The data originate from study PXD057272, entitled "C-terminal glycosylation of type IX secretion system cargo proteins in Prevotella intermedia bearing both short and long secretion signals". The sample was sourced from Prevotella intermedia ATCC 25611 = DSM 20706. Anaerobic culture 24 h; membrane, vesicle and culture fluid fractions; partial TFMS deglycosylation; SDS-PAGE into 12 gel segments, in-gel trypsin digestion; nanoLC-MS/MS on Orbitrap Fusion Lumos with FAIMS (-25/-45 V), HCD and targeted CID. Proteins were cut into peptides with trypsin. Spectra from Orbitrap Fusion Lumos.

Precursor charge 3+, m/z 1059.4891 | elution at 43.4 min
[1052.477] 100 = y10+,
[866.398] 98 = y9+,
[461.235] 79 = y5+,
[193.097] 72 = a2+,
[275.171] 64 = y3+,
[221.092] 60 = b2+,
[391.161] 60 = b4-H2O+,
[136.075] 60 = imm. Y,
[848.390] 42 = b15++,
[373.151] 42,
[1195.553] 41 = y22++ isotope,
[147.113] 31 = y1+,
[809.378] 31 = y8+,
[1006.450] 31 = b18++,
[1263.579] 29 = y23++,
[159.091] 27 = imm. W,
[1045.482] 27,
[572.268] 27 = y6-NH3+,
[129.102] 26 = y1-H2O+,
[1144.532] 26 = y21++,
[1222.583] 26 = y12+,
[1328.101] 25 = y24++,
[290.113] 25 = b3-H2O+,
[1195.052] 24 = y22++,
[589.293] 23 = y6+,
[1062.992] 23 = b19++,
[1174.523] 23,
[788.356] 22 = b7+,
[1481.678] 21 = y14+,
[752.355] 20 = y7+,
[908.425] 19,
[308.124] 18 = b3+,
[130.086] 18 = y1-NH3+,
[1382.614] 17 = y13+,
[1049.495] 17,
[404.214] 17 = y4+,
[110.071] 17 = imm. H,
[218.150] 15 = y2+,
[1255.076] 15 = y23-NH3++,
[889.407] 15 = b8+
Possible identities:
1) GYSTIEHTGFRPSFDVC(cam)GIWGGYQGEGAK (99%)
Modifications: carbamidomethylation on C17; Chemical formula: C142H202N38O44S; Explained intensity: 91%; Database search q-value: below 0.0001; Measured neutral mass: 3175.445 Da; Stretches of unproven order: G1-Y2, T4-I5, G9-D15